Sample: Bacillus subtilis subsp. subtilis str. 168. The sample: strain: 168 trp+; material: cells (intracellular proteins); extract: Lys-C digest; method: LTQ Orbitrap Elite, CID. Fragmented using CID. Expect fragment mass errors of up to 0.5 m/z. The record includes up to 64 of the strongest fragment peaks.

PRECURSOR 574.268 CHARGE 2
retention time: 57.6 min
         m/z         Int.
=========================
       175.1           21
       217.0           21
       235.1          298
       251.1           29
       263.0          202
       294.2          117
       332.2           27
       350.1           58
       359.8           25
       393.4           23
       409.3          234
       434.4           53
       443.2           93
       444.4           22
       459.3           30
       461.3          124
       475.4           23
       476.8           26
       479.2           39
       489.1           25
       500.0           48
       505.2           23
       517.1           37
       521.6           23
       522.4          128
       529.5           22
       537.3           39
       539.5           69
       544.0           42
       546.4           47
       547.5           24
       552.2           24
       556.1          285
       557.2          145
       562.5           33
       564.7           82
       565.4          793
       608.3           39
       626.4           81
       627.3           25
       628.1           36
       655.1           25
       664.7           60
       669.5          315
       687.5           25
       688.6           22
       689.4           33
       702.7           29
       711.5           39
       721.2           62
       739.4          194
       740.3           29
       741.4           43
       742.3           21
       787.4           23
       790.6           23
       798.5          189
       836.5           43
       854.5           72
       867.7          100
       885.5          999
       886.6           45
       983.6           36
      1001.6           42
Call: DFSEFLDFK
Probability: 0.99
PTMs: none | Protein: ABC transporter permease YtrF (ytrF, O35005) | Order not fixed by the main ion series: D1-F2
Peak assignments:
a2 235.1
b2 263.0
y2 294.2
b3-H2O 332.2
b3 350.1
y3 409.3
y7(2+) 443.2
b4-H2O 461.3
b4 479.2
y4 522.4
p-H2O(2+) 565.4
b5-H2O 608.3
b5 626.4
b5 iso1 627.3
y5 669.5
b6 739.4
b6 iso1 740.3
y6 798.5
b7-H2O 836.5
b7 854.5
y7 885.5
y7 iso1 886.6
b8 1001.6